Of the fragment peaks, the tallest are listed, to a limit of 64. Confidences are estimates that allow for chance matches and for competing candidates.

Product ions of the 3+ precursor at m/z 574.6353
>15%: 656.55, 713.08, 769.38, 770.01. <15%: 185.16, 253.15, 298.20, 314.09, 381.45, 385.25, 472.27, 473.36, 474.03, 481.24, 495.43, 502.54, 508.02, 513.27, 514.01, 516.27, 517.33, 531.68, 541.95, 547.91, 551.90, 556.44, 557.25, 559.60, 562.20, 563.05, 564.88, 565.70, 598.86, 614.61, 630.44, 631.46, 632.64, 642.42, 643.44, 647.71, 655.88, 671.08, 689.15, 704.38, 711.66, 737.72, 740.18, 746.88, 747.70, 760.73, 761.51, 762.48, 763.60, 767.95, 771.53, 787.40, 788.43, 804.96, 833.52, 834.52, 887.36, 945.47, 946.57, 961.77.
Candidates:
- LALLDNHSSEFNVTR[Label:13C(6)]: 0.99
Modified residues: a heavy SILAC label on R15
Precursor mass error: +0.1 ppm
Matched intensity: 52%
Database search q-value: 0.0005
Organism: Mus musculus
Assignments: 769.38 -> y(13)++, 713.08 -> y(12)++, 656.55 -> y(11)++, 804.96 -> y(14)++, 760.73 -> y(13)-H2O++, 598.86 -> y(10)++, 642.42 -> y(5)+, 495.43 -> y(4)+, 185.16 -> b(2)+, 945.47 -> y(8)+, 473.36 -> y(8)++, 298.20 -> b(3)+, 381.45 -> y(3)+, 946.57 -> y(8)+ isotope, 541.95 -> y(9)++, 643.44 -> y(5)+ isotope

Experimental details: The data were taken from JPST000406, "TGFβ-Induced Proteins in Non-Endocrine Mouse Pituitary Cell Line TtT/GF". Sample organism: Mus musculus. Experimental condition: strain: TtT/GF; material: cultured cells; silac mix: vehicle (light) and TGFβ (heavy); fraction: fraction 9. Proteins were proteolysed with trypsin. Instrument | LTQ Orbitrap. MS2 resolution: low (0.5 m/z tolerance).